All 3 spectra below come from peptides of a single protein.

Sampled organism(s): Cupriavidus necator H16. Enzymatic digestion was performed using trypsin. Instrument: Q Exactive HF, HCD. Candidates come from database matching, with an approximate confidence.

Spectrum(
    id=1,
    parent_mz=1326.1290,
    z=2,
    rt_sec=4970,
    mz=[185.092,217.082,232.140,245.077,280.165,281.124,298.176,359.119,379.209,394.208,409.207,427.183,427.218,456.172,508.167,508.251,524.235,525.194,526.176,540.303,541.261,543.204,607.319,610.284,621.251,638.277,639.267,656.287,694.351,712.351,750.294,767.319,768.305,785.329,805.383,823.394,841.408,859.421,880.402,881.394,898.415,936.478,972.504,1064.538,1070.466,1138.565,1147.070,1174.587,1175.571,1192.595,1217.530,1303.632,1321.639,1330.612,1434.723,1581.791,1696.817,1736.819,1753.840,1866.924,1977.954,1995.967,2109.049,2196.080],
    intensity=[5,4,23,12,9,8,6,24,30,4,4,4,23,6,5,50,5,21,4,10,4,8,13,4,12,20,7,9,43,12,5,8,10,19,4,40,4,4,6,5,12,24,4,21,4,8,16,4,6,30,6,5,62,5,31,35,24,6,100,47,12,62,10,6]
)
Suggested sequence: DENPSIELGDFIEQQIESVEFGR
Reliability: 0.99
What each peak is: 1753.840 -> y15, 1321.639 -> y11, 1995.967 -> y17, 508.251 -> y4, 1866.924 -> y16, 694.351 -> y6, 823.394 -> y7, 1581.791 -> y13, 1434.723 -> y12, 1192.595 -> y10, 379.209 -> y3, 359.119 -> b3, 936.478 -> y8, 1696.817 -> y14, 427.218 -> PSIE internal, 232.140 -> y2, 525.194 -> b5-H2O, 1064.538 -> y9, 638.277 -> b6-H2O, 785.329 -> b7, 1147.070 -> y20^2+, 607.319 -> y5, 245.077 -> b2, 1977.954 -> y17-H2O, 898.415 -> b8, 768.305 -> b7-NH3, 2109.049 -> y18, 540.303 -> PSIEL internal, 656.287 -> b6, 280.165 -> PSI-H2O internal, 543.204 -> b5, 767.319 -> b7-H2O, 1138.565 -> y20-NH3^2+, 639.267 -> b6-NH3, 2196.080 -> y19, 1217.530 -> b11, 1736.819 -> y15-NH3, 1175.571 -> y10-NH3, 298.176 -> PSI internal, 456.172 -> b4, 880.402 -> b8-H2O, 1303.632 -> y11-H2O, 1330.612 -> b12, 881.394 -> b8-NH3, 185.092 -> PS internal, 526.176 -> b5-NH3, 805.383 -> y7-H2O, 1174.587 -> y10-H2O, 1070.466 -> b10, 217.082 -> a2

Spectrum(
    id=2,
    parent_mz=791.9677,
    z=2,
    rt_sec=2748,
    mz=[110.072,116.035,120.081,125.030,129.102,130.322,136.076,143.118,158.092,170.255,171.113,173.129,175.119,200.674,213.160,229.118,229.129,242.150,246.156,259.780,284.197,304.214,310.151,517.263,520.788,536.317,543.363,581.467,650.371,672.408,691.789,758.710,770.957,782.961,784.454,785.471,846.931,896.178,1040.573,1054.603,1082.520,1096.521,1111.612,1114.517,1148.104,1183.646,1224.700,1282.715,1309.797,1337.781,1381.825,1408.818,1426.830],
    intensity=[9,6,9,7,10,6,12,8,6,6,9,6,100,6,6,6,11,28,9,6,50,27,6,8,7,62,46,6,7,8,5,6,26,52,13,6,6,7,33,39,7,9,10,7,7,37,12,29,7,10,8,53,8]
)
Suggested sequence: GLIVESGRVEALLAR
Reliability: 0.99
What each peak is: 175.119 -> y1, 536.317 -> y10^2+, 1408.818 -> b14, 782.961 -> prec-H2O^2+, 284.197 -> b3, 543.363 -> y5, 1054.603 -> y10-NH3, 1183.646 -> y11-NH3, 1040.573 -> b10, 1282.715 -> y12-NH3, 1224.700 -> b12, 229.129 -> y2-NH3, 1111.612 -> b11, 1337.781 -> b13, 171.113 -> b2, 246.156 -> y2, 143.118 -> a2, 672.408 -> y6, 520.788 -> b10^2+, 650.371 -> y12^2+, 158.092 -> y1-NH3, 229.118 -> VE internal, 213.160 -> IV internal

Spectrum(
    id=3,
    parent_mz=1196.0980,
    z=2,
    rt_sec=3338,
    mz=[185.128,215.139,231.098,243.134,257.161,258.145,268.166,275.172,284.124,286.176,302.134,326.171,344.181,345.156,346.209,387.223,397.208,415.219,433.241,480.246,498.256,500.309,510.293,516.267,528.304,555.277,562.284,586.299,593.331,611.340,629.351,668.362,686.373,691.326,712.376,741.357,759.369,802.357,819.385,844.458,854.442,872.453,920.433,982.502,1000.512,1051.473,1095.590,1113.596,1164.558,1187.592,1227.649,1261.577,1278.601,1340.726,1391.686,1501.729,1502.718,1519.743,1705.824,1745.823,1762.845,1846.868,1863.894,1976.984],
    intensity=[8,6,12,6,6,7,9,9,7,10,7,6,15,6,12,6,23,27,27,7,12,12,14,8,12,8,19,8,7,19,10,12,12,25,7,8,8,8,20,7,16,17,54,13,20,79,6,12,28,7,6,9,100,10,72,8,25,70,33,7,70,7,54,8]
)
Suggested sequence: LATELTGWQINIMTQEESAQK
Reliability: 0.99
What each peak is: 1278.601 -> y11, 1051.473 -> y9, 1391.686 -> y12, 1519.743 -> y13, 1762.845 -> y15, 1863.894 -> y16, 920.433 -> y8, 1705.824 -> y14, 1164.558 -> y10, 415.219 -> b4, 433.241 -> y4, 691.326 -> y6, 1502.718 -> y13-NH3, 397.208 -> b4-H2O, 1000.512 -> b9, 819.385 -> y7, 562.284 -> y5, 611.340 -> b6-H2O, 872.453 -> b8, 854.442 -> b8-H2O, 344.181 -> TEL internal, 510.293 -> b5-H2O, 982.502 -> b9-H2O, 346.209 -> y3, 500.309 -> a5, 1113.596 -> b10, 528.304 -> b5, 668.362 -> b7-H2O, 231.098 -> TE internal, 686.373 -> b7, 1340.726 -> b12, 629.351 -> b6, 286.176 -> b3, 268.166 -> b3-H2O, 1261.577 -> y11-NH3, 275.172 -> y2, 185.128 -> b2, 1976.984 -> y17, 1501.729 -> y13-H2O, 802.357 -> y7-NH3, 258.145 -> y2-NH3, 284.124 -> ATE-H2O internal, 302.134 -> ATE internal, 1745.823 -> y15-NH3, 844.458 -> a8, 1187.592 -> prec-NH3^2+, 1846.868 -> y16-NH3, 243.134 -> EL internal, 387.223 -> a4, 326.171 -> TEL-H2O internal, 1095.590 -> b10-H2O, 257.161 -> y2-H2O, 1227.649 -> b11, 215.139 -> LT internal, 345.156 -> TGW internal

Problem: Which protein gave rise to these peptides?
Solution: Transcription termination/antitermination protein NusA (nusA, Q0K9B8).

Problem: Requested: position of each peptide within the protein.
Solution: DENPSIELGDFIEQQIESVEFGR (85-107), GLIVESGRVEALLAR (152-166), LATELTGWQINIMTQEESAQK (329-349).

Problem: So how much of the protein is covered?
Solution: 59 of the 491 residues, or 12%.